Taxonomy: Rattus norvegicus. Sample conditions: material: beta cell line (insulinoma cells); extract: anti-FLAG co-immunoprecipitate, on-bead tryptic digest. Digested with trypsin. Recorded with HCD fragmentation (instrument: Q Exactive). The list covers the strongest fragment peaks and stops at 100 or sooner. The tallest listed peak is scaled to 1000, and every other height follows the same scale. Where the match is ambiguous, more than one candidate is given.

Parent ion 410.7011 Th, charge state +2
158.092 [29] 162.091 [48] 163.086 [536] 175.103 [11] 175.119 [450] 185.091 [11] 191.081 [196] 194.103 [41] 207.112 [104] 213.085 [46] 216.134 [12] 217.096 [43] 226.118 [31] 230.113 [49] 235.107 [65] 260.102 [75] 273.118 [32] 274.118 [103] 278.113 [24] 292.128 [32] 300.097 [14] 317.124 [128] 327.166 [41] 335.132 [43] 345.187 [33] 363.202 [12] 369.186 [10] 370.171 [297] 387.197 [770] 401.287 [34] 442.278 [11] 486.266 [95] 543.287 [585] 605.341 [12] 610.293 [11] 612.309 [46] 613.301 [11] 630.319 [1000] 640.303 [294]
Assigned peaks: 175.119 (y1+), 387.197 (y3+), 486.266 (y4+), 543.287 (y5+), 278.113 (b2+), 335.132 (b3+), 158.092 (y1-NH3+), 273.118 (y2-NH3+), 369.186 (y3-H2O+), 370.171 (y3-NH3+), 640.303 (y6-NH3+), 260.102 (b2-H2O+), 317.124 (b3-H2O+), 185.091 (int. PD-CO), 213.085 (int. PD)
Rank 1: YNGVPDR
Match confidence: 95%
Molecular formula: C35H53N11O12; Error: +0.2 ppm; Explained intensity: 54%; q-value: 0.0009; Species: Rattus norvegicus; Residues whose order the peaks leave open: Y1-N2, P5-D6